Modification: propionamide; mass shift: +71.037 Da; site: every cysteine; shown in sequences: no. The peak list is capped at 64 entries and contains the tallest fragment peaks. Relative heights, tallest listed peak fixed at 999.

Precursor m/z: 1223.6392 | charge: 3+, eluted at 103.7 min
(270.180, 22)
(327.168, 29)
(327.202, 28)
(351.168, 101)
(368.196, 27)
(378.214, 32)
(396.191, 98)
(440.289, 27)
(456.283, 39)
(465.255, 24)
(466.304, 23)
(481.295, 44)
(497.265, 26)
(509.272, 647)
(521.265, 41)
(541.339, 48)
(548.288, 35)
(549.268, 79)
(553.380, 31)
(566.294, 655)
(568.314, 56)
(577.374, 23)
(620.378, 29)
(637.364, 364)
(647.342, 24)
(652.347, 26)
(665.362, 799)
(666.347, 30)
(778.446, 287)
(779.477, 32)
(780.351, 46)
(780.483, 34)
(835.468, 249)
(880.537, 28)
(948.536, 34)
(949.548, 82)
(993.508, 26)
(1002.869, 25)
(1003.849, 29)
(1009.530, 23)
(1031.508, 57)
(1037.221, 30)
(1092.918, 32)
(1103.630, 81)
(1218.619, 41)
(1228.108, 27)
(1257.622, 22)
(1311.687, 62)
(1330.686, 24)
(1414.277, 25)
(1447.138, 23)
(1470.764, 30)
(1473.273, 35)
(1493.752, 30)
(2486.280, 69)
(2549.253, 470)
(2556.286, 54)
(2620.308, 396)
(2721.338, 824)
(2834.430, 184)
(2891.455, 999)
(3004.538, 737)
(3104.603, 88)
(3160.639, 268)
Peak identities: 780.351: y6, 1470.764: y12, 1031.508: y19²⁺, 2549.253: y23, 2620.308: y24 +A, 2721.338: y25 +T, 2834.430: y26 +I, 2891.455: y27 +G, 3004.538: y28 +L, 3160.639: y30 +GV, 396.191: b4, 509.272: b5 +L, 566.294: b6 +G, 665.362: b7 +V, 778.446: b8 +L, 835.468: b9 +G, 1493.752: y28-H2O²⁺, 548.288: b6-H2O, 549.268: b6-NH3, 647.342: b7-H2O, 1330.686: b27-NH3²⁺, 368.196: a4, 637.364: a7, 270.180: int LGV, 327.202: int GVLG
Best candidate: [-17.0265]-QLGNLGVLGITAPVQYGGSGLGYLEHVLVM[+15.9949]EEISR (0.90)
Formula: C164H262N42O51S
Calculated mass: 3667.8920 Da
Error: +1.0 ppm
Share of listed intensity explained: 83%
Bond coverage: 12 of 34
Source protein: Isovaleryl-CoA dehydrogenase, mitochondrial (IVD, P26440)

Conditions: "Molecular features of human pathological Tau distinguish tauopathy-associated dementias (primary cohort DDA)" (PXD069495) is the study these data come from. In terms of species, the sample is from Homo sapiens. Recorded for this sample: material: cerebral cortex; clinical group: chronic traumatic encephalopathy; extract: sarkosyl-insoluble fraction. Digestion protease: trypsin. Spectra were acquired on timsTOF Pro.